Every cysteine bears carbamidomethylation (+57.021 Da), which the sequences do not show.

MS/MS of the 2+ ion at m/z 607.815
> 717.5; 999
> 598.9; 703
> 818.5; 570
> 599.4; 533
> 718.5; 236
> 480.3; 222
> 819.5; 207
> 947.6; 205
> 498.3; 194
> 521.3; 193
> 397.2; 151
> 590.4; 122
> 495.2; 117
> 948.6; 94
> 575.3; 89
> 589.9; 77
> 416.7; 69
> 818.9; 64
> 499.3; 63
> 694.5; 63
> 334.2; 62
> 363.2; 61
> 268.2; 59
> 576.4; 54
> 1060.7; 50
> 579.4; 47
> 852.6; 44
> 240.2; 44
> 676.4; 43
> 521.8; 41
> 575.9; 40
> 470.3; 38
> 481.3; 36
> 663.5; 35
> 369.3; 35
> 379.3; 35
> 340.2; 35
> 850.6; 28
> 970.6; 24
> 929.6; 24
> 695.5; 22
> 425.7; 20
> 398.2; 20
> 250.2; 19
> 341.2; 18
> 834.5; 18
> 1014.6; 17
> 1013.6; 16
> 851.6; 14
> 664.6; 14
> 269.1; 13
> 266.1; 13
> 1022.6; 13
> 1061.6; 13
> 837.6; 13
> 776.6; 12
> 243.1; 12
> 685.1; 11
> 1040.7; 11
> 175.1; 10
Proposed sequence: GPLETPVGTGMR (99%)
PTMs: none | Explained intensity: 70% | Bond coverage: 7 of 11 | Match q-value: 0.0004 | Observed mass: 1213.615 Da | Order not fixed by the main ion series: P6-V7, G8-T9, G10-R12
What each peak is:
- 717.5: y7+
- 598.9: precursor-H2O++
- 818.5: y8+
- 718.5: y7+ 13C
- 480.3: b5-H2O+
- 947.6: y9+
- 498.3: b5+
- 521.3: y5+
- 397.2: b4+
- 948.6: y9+ 13C
- 499.3: b5+ 13C
- 694.5: b7+
- 363.2: y3+
- 268.2: b3+
- 1060.7: y10+
- 579.4: y11++
- 852.6: b9+
- 240.2: a3+
- 676.4: b7-H2O+
- 470.3: a5+
- 369.3: a4+
- 379.3: b4-H2O+
- 929.6: y9-H2O+
- 695.5: b7+ 13C
- 398.2: b4+ 13C
- 250.2: b3-H2O+
- 834.5: b9-H2O+
- 1022.6: b11-H2O+
- 1061.6: y10+ 13C

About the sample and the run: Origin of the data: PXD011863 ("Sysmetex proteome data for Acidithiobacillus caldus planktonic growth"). This sample is of Acidithiobacillus caldus origin. Digestion of the proteins employed trypsin. The peptides were measured on LTQ Orbitrap Elite. Fragment masses are of low resolution, good to about 0.5 m/z.